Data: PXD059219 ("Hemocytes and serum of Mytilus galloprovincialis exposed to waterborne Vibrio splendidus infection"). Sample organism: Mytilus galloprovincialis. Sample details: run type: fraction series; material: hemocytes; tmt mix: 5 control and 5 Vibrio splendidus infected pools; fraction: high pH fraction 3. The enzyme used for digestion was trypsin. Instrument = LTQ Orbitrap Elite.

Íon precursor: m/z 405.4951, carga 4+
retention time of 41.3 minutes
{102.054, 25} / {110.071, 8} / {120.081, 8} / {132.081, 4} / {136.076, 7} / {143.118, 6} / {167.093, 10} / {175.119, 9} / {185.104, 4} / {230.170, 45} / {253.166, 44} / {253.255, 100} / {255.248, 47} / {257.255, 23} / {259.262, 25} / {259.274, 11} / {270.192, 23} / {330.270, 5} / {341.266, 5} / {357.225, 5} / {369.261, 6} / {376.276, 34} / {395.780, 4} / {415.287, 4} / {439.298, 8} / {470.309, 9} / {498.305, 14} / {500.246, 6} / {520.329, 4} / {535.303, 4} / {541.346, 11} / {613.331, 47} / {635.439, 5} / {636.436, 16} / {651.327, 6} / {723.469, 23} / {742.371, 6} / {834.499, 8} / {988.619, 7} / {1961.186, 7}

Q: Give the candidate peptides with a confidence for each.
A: IRVEDESGK(+229.16)K(+229.16) - 99%

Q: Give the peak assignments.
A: 102.05 E immonium, 230.17 whole tag, 253.17 b2-NH3+, 270.19 b2+, 341.27 a3+, 369.26 b3+, 376.28 y1+, 395.78 y3++, 439.30 y4++, 470.31 a4+, 498.31 b4+, 500.25 int. RVED, 613.33 b5+, 742.37 b6+, 988.62 y5-H2O+

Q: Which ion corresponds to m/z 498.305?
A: The signal at m/z 498.305 corresponds to b4+, namely the first 4 residues (IRVE), charge 1+.

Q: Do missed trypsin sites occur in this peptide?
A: The missed-cleavage count is 2, with no cut after R2 and K9.

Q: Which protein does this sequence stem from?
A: Farnesoic acid O-methyl transferase domain-containing protein (MGAL_10B039842, A0A8B6GQH3), residues 86 to 95.